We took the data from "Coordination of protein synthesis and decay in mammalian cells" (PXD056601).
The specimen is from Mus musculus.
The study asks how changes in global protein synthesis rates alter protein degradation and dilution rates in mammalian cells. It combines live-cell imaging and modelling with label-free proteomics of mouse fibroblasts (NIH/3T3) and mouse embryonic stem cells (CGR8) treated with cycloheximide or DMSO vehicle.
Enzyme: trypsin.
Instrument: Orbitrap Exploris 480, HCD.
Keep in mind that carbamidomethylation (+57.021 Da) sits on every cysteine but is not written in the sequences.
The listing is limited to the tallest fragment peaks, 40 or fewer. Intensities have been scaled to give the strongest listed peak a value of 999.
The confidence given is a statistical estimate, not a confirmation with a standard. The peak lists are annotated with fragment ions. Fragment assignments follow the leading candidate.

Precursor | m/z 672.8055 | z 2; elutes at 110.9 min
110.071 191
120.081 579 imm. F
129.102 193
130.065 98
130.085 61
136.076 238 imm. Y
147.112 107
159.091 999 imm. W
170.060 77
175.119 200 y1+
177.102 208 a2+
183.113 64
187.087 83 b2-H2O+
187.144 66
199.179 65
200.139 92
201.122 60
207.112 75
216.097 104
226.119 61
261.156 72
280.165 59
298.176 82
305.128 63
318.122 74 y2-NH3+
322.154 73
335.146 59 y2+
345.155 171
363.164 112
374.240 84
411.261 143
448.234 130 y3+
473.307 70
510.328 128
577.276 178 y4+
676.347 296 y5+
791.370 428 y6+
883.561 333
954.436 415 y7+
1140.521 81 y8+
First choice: GFWYDVEICR - 0.99
Modified residues: only the fixed ones; Molecular formula: C62H85N15O17S; Precursor mass error: -0.3 ppm; Share of listed intensity explained: 59%; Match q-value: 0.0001; Source protein: E3 ubiquitin-protein ligase UHRF1 (Uhrf1, Q8VDF2); Residues: 232-241; Species: Mus musculus; Order not shown by the fragments: G1-F2
Probable second peptide in the scan: FSQVPSILVLNK (2+, m/z 672.90): 147.112 y1+; 261.156 y2+; 363.164 b3+; 374.240 y3+; 473.307 y4+; 883.561 y8+